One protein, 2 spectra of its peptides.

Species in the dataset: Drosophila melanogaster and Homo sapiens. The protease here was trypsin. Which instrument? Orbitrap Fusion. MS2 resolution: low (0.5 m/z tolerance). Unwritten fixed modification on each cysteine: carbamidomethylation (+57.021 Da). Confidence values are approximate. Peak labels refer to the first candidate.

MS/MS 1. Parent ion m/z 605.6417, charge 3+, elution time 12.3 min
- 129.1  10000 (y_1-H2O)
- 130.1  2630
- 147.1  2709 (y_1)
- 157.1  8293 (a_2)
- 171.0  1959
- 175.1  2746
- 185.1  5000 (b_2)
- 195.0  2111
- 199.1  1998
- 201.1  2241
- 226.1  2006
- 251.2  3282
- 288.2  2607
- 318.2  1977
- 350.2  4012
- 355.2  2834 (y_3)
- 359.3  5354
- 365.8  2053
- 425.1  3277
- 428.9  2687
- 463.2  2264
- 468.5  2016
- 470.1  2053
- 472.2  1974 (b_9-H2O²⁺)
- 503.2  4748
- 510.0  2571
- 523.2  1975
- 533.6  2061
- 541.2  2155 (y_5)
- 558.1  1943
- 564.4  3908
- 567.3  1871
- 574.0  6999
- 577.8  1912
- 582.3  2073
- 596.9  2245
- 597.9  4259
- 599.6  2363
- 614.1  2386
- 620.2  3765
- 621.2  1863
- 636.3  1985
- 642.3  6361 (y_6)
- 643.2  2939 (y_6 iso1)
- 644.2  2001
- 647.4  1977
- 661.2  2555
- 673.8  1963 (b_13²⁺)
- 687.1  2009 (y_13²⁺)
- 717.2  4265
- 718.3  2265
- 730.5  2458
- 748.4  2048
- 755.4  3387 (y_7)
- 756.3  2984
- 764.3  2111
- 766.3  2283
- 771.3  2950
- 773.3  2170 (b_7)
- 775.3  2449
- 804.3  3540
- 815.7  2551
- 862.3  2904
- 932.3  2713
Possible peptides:
1. AIEEDKSSTVLTADHAK (0.99)

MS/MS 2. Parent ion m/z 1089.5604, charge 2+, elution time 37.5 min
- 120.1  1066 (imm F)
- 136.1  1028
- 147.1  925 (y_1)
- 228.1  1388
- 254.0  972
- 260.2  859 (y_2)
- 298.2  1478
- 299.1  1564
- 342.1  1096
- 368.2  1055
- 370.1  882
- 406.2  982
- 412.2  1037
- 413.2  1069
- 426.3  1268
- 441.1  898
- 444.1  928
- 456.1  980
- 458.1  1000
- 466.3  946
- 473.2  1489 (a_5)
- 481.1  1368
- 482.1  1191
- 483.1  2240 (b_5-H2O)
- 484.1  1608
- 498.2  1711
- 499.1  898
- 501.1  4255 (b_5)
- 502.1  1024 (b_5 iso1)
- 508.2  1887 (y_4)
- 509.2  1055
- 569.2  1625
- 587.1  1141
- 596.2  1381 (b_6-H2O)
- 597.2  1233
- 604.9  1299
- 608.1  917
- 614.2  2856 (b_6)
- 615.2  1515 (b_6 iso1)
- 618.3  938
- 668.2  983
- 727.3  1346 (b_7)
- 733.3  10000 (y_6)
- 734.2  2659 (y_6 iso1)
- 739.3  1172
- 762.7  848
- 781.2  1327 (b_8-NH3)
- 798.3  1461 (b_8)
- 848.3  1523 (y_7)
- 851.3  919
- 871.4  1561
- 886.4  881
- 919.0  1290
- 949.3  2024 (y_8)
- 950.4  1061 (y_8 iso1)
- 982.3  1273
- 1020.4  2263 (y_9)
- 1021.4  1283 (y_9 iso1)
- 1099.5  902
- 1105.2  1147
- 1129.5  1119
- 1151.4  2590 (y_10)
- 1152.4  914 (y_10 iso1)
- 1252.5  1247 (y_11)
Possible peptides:
1. DSLNALLAQTMATDPQTFLK (0.99)

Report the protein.
Kismet, isoform C (kis, B7Z002, Drosophila melanogaster).